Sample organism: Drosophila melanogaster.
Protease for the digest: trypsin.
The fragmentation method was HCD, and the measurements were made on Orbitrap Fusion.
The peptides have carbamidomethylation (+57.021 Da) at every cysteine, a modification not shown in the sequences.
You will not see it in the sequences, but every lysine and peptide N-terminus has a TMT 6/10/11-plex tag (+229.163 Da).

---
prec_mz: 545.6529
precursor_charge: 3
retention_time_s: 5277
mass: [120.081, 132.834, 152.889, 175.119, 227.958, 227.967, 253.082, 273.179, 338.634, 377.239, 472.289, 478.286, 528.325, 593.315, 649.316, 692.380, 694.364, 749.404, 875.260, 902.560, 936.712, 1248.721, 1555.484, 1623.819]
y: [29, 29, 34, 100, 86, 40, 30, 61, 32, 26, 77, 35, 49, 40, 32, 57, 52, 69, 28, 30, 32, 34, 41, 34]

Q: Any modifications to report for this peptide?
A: No.

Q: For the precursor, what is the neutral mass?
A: Result 1633.937 Da; calc: (m/z − 1.00728) × 3.

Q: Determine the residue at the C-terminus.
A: R (arginine).

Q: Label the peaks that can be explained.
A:
- 175.119: y1 +R
- 273.179: y4++ +TLR
- 472.289: y8++
- 377.239: b1 +F
- 478.286: b2 +T
- 692.380: b4 +VD
- 749.404: b5 +G
- 528.325: y4-NH3
- 120.081: immonium F

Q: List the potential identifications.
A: FTVDGIIDTLRR [99%]

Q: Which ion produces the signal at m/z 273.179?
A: Identity of m/z 273.179: y4++ - the last 4 residues (TLRR), charge 2+.